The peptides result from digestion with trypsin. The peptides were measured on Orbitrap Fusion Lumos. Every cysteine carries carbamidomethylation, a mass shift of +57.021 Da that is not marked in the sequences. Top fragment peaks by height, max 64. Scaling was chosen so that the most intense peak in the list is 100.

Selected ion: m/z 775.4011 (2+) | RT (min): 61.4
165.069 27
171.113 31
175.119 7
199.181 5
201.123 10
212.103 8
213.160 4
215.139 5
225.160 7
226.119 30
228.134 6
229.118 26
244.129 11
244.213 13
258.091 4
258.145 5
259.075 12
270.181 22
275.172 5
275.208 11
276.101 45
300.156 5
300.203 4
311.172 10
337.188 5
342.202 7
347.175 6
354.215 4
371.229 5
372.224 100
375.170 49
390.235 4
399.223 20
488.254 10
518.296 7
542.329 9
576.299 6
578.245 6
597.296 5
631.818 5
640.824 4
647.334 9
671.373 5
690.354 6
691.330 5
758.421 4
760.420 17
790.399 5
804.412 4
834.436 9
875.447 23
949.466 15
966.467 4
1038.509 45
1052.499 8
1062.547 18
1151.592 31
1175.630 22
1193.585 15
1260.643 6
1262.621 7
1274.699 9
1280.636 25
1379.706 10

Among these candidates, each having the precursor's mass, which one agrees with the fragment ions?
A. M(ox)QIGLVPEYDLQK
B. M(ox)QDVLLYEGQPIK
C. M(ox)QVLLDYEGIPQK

Answer: C (M(ox)QVLLDYEGIPQK). Matches (b and y ions) = 3 for A, 5 for B and 12 for C.

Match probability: 0.99
Fragment matches: 372.224 -> y3 | 375.170 -> b3 | 276.101 -> b2 | 1175.630 -> y10 | 1062.547 -> y9 | 949.466 -> y8 | 259.075 -> b2-17 | 488.254 -> b4 | 311.172 -> b3-64 | 1274.699 -> y11 | 834.436 -> y7 | 542.329 -> y5 | 212.103 -> b2-64 | 342.202 -> internal-LLD | 347.175 -> a3 | 258.145 -> y2-17 | 275.172 -> y2 | 671.373 -> y6 | 300.156 -> internal-EGI | 258.091 -> b2-18 | 354.215 -> y3-18